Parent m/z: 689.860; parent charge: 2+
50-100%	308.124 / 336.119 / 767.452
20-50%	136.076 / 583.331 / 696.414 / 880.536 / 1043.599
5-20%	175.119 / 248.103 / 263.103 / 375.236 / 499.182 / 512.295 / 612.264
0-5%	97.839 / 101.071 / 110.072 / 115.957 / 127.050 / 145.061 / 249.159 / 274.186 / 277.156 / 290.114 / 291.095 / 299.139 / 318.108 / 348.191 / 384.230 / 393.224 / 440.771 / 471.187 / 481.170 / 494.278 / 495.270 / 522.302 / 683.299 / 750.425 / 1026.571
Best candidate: [+57.0215]-DYYLALAHTVR, low; alternatively D[+57.0215]YYLALAHTVR, very low
Peaks accounted for (best match): a(2) 308.124 | b(2) 336.119 | y(7) 767.452 | imm Y 136.076 | y(8) 880.536 | y(9) 1043.599 | y(6) 696.414 | y(5) 583.331 | b(3) 499.182 | y(4) 512.295 | y(1) 175.119 | b(4) 612.264 | y(3) 375.236 | a(1) 145.061 | YL-CO internal 249.159 | imm H 110.072 | y(8)^2+ 440.771 | y(9)^2+ 522.302 | YL internal 277.156 | y(2) 274.186 | YLA internal 348.191 | y(4)-NH3 495.270 | y(7)^2+ 384.230 | b(3)-H2O 481.170 | b(5) 683.299 | y(7)-NH3 750.425 | y(4)-H2O 494.278 | y(9)-NH3 1026.571 | a(3) 471.187 | b(2)-H2O 318.108 | ALAH internal 393.224

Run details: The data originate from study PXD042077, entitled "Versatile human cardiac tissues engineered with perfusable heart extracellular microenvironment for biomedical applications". The sample was prepared from Sus scrofa domesticus. Porcine hearts decellularized and processed to ECM hydrogel; bottom-up proteomics digestion; LC-MS/MS on Q Exactive HF. Recorded for this sample: material: decellularized heart extracellular matrix hydrogel. Enzyme used for proteolysis: trypsin. Instrument: Q Exactive HF; fragmentation: HCD.